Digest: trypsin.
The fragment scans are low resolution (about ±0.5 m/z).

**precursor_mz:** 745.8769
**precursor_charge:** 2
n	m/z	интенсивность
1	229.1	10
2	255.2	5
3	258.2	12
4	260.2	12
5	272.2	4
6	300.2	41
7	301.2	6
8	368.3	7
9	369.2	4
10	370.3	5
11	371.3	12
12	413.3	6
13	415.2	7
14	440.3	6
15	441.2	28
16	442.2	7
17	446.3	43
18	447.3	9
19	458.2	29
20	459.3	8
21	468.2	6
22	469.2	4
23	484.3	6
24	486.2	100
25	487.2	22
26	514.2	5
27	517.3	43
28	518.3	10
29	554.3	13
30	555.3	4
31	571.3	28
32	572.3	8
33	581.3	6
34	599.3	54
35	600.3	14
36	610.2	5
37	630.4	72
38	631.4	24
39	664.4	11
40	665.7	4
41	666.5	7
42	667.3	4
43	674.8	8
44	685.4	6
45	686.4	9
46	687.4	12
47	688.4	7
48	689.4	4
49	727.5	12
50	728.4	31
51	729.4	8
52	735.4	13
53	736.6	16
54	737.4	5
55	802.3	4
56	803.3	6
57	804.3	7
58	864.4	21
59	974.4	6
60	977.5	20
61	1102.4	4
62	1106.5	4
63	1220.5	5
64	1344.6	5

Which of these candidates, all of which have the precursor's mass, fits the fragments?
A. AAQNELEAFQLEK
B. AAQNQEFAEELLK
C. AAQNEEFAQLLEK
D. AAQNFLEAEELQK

Candidate A: AAQNELEAFQLEK. Number of matched b and y ions: 14 for A, 7 for B, 9 for C and 7 for D.

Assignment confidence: secure, 99%
Matched peaks: 517.3 -> y4; 664.4 -> y5; 735.4 -> y6; 864.4 -> y7; 977.5 -> y8; 1106.5 -> y9; 554.3 -> y9²⁺; 1220.5 -> y10; 674.8 -> y11²⁺; 514.2 -> b5; 974.4 -> b9; 1102.4 -> b10; 1344.6 -> b12; 258.2 -> y2-H2O; 371.3 -> y3-H2O; 610.2 -> b6-NH3; 486.2 -> a5; 599.3 -> a6; 728.4 -> a7; 518.3 -> y4+i